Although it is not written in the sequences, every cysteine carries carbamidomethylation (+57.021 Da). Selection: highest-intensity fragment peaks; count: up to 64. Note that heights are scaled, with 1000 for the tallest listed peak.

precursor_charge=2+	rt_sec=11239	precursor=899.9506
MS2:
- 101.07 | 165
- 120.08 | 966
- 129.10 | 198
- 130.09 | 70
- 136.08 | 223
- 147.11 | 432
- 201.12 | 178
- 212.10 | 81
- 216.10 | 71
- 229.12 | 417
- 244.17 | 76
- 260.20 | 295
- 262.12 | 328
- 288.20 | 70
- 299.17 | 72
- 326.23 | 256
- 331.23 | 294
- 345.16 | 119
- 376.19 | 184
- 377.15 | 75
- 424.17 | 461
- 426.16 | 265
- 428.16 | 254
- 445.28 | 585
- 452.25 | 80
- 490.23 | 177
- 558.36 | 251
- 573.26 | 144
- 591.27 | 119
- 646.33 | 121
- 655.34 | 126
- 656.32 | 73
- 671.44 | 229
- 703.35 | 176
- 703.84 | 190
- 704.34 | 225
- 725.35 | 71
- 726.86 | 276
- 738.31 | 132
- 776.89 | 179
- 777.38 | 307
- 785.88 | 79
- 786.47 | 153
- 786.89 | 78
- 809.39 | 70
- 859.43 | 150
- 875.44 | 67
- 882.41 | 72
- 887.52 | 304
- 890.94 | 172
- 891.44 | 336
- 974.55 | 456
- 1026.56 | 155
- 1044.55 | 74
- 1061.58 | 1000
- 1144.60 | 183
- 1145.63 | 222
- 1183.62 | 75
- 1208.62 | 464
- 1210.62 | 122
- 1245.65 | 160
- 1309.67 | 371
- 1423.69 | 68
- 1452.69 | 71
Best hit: LDFNTM[+15.9949]SSTDLLNALK
Match probability: 0.99
Modifications: oxidation on M6; Precursor mass error: +2.7 ppm; Intensity explained: 71%; Taxon: Homo sapiens; Residues the ladder does not order: L1-D2
Fragment annotation: y1 +K 147.11; y2 +L 260.20; y3 +A 331.23; y4 +N 445.28; y5 +L 558.36; y6 +L 671.44; y7 +D 786.47; y8 +T 887.52; y9 +S 974.55; y10 +S 1061.58; y11 +M[+15.9949] 1208.62; y12 +T 1309.67; y12²⁺ 655.34; y13 +N 1423.69; b2 +LD 229.12; b3 +F 376.19; b4 +N 490.23; b5 +T 591.27; b6 +M[+15.9949] 738.31; y1-H2O 129.10; y1-NH3 130.09; y10-NH3 1044.55; y12-H2O²⁺ 646.33; y13-H2O²⁺ 703.35; y13-NH3²⁺ 703.84; y14-H2O²⁺ 776.89; y14-NH3²⁺ 777.38; b5-H2O 573.26; a2 201.12; precursor-H2O²⁺ 890.94; precursor-NH3²⁺ 891.44; internal NT 216.10; internal FN 262.12; internal LNA 299.17; internal DFN 377.15; imm. F 120.08; y13-NH3²⁺+i 704.34

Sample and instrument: Biological source: Homo sapiens. Conditions of this sample: material: breast tumour tissue (FFPE) spiked with super-SILAC mix. Proteins were proteolysed with trypsin. Dissociation method: HCD.